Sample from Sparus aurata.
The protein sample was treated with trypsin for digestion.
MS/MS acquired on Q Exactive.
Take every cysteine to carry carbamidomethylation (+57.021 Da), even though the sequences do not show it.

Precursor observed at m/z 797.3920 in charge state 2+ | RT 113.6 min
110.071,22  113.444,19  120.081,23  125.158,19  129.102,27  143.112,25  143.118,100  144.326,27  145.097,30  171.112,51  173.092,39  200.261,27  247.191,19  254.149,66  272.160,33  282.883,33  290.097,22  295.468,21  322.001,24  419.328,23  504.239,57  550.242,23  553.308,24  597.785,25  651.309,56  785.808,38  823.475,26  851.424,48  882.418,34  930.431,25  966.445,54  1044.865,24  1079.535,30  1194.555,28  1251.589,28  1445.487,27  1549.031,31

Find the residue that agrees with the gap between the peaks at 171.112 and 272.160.
The difference is 101.048, which corresponds to threonine (T), residue mass 101.048.

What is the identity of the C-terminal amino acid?
K, that is, lysine.

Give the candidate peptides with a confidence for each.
{"GLTAGDLDSIFNQDK": "99%"}

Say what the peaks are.
y4 at 504.239 | y5 at 651.309 | y7 at 851.424 | y8 at 966.445 | y9 at 1079.535 | y10 at 1194.555 | y10 2+ at 597.785 | y11 at 1251.589 | b2 at 171.112 | b3 at 272.160 | y1-H2O at 129.102 | b3-H2O at 254.149 | a2 at 143.118 | int(TA-CO) at 145.097 | int(TA) at 173.092 | F immonium at 120.081

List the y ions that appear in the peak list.
y4, y5, y7, y8, y9, y10 and y11.

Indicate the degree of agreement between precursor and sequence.
Theoretical m/z 797.3914; mass error +0.8 ppm.